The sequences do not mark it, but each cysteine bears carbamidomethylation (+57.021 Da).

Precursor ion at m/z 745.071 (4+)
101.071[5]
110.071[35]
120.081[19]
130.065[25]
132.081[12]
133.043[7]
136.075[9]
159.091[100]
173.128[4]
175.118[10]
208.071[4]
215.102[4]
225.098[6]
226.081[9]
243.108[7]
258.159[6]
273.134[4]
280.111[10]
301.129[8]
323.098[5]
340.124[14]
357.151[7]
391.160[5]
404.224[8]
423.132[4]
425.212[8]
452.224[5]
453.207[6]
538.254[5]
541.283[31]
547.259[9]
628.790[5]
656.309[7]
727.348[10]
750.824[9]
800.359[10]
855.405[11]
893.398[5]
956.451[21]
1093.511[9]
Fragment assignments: 175.118 y1 +R | 404.224 y4 +SAA | 541.283 y5 +H | 656.309 y6 +D | 727.348 y7 +A | 855.405 y8 +Q | 956.451 y9 +T | 1093.511 y10 +H | 547.259 y10^2+ | 628.790 y11^2+ +Y | 750.824 y13^2+ +DE | 800.359 y14^2+ +V | 893.398 y15^2+ +W | 243.108 b2 +QN | 357.151 b3 +N | 538.254 y10-H2O^2+ | 225.098 b2-H2O | 226.081 b2-NH3 | 340.124 b3-NH3 | 452.224 b4-H2O | 453.207 b4-NH3 | 101.071 a1 | 215.102 internal VD | 273.134 internal NW-CO | 301.129 internal NW | 423.132 internal CFD | 110.071 immonium H | 120.081 immonium F | 133.043 immonium C(cam) | 136.075 immonium Y | 159.091 immonium W
Leading candidate: QNNICFDNWWVDEYHTQADHSAAR
Match confidence: secure, 99%
Formula: C129H177N39O42S; Explained intensity: 83%; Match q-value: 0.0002; Neutral mass: 2976.255 Da; Stretches of unproven order: Q1-N2, I4-W9, D12-E13, S21-A23

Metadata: Source organism: Rattus norvegicus. Experimental condition: method: nanoLC-MS/MS, data-dependent acquisition, label-free. The proteins were cleaved with trypsin.